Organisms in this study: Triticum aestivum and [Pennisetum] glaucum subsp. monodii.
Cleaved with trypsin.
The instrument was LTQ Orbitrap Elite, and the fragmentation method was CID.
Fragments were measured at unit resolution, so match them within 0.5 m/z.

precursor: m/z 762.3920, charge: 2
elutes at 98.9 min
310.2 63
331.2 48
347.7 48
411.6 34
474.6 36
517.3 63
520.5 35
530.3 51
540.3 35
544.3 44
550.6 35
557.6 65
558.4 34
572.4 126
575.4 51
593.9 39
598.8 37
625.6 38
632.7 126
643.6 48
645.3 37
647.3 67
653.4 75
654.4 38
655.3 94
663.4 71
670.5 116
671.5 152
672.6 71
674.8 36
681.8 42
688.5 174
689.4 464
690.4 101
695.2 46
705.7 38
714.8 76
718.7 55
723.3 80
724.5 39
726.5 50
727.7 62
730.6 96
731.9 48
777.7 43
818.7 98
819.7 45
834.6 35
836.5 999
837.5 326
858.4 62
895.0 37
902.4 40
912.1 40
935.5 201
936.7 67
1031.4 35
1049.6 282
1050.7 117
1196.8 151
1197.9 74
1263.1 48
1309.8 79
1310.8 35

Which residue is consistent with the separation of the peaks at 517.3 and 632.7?
Gap: 115.4 | Match: aspartate (D) | Residue mass: 115.0

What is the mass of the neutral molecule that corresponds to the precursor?
Multiplying (m/z − 1.00728) by 2 gives a neutral mass of 1522.769 Da.

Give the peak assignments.
- 331.2: y3 +SPK
- 517.3: y5 +DA
- 632.7: y6 +D
- 689.4: y7 +G
- 836.5: y8 +F
- 935.5: y9 +V
- 1049.6: y10 +N
- 1196.8: y11 +F
- 1309.8: y12 +L
- 655.3: y12^2
- 688.5: b6
- 310.2: b3-H2O
- 572.4: b5-NH3
- 670.5: b6-H2O
- 671.5: b6-NH3
- 818.7: b7-NH3
- 672.6: b6-NH3 M+1
- 690.4: y7 M+1
- 819.7: b7-NH3 M+1
- 837.5: y8 M+1
- 1050.7: y10 M+1
- 1197.9: y11 M+1
- 1310.8: y12 M+1

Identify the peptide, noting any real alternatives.
LTLFNVFGDDASPK
How sure: 99%
Other candidates: nothing close

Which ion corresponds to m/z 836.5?
The signal at m/z 836.5 corresponds to y8, namely the last 8 residues (FGDDASPK), charge 1+.